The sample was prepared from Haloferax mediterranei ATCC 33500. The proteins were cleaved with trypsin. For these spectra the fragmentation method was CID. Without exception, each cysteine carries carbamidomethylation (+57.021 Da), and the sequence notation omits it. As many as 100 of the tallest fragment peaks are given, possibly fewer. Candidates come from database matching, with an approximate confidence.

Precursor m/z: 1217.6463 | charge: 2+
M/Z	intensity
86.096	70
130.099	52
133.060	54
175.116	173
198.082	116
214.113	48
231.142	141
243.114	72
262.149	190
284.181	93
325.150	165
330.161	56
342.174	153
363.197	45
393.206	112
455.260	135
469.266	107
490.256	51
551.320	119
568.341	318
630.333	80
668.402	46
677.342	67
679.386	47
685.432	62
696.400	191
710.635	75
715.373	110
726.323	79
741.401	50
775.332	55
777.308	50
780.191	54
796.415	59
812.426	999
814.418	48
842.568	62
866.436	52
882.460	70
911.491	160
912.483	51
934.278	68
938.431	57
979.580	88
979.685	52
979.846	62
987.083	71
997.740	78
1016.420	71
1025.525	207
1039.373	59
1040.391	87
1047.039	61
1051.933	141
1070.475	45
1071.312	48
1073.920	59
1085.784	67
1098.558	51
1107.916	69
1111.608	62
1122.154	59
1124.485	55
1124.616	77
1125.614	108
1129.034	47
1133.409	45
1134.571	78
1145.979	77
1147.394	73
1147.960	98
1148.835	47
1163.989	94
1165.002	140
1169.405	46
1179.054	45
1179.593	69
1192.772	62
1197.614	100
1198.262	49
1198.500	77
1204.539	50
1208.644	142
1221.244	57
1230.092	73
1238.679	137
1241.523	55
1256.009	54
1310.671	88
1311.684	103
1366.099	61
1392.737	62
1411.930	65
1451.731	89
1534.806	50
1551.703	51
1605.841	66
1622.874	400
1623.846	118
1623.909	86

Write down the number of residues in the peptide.
The peptide is 22 residues long.

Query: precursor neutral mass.
It is 2433.278 Da, since (m/z − 1.00728) × 2 gives that value.

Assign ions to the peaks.
175.12 (y1 +R), 262.15 (y2 +S), 490.26 (y4 +EV), 715.37 (y6 +PQ), 812.43 (y7 +P), 911.49 (y8 +V), 1025.53 (y9 +N), 1124.62 (y10 +V), 342.17 (b3 +VNQ), 455.26 (b4 +L), 568.34 (b5 +L), 696.40 (b6 +Q), 882.46 (b8 +GE), 1098.56 (b10 +TD), 1197.61 (b11 +V), 1310.67 (b12 +I), 1622.87 (b15 +VNV), 1534.81 (y14-H2O), 325.15 (b3-NH3), 551.32 (b5-NH3), 679.39 (b6-NH3), 1179.59 (b11-H2O), 1392.74 (b13-NH3), 1605.84 (b15-NH3), 668.40 (a6), 1208.64 (p-H2O++), 86.10 (immonium L/I), 1125.61 (y10 iso1), 1311.68 (b12 iso1)

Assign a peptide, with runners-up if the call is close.
VNQLLQGETDVIVNVPPQEVSR
Posterior probability: 0.99

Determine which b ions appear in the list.
b3, b4, b5, b6, b8, b10, b11, b12 and b15.

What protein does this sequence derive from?
ABC-type dipeptide/oligopeptide/nickel transport system, substrate binding protein (dppA, I3R7C1), residues 266 to 287.